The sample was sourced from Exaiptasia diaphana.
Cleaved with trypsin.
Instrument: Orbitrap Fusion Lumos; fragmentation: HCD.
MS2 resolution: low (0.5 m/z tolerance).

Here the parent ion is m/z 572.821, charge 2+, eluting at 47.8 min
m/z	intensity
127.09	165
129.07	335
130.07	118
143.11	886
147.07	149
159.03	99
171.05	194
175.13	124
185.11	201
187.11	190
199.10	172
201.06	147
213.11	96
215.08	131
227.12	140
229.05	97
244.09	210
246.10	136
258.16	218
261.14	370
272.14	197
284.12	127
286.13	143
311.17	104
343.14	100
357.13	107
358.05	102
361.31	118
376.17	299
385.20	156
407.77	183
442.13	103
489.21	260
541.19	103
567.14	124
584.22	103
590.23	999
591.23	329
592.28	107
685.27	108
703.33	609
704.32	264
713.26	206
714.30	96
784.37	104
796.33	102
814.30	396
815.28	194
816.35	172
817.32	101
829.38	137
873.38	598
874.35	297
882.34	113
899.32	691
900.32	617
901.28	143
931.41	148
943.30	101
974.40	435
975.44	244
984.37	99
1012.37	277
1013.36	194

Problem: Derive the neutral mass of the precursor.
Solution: First m/z − 1.00728, then × 2: 1143.627 Da.

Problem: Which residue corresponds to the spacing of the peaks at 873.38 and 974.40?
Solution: The distance between the peaks is 101.02, which fits the residue mass of threonine (T), 101.05.

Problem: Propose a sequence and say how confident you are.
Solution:
1. [Carbamidomethyl]-ITGLESQLAR (prob. 85%)
2. something else (prob. 15%)

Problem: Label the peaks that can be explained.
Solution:
- 175.13: y1
- 246.10: y2
- 703.33: y6
- 816.35: y7
- 873.38: y8
- 974.40: y9
- 171.05: b1
- 272.14: b2
- 442.13: b4
- 899.32: b8
- 229.05: y2-NH3
- 685.27: y6-H2O
- 311.17: b3-H2O
- 882.34: b8-NH3
- 143.11: a1
- 244.09: a2
- 704.32: y6 M+1
- 817.32: y7 M+1
- 874.35: y8 M+1
- 975.44: y9 M+1

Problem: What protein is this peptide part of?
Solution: Rootletin-like coiled-coil domain-containing protein (A0A913X998), residues 1453 to 1462.

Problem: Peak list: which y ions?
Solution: y1, y2, y6, y7, y8 and y9.

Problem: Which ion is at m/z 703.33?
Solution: m/z: 703.33 | Ion: y6 | Description: the last 6 residues (ESQLAR), charge 1+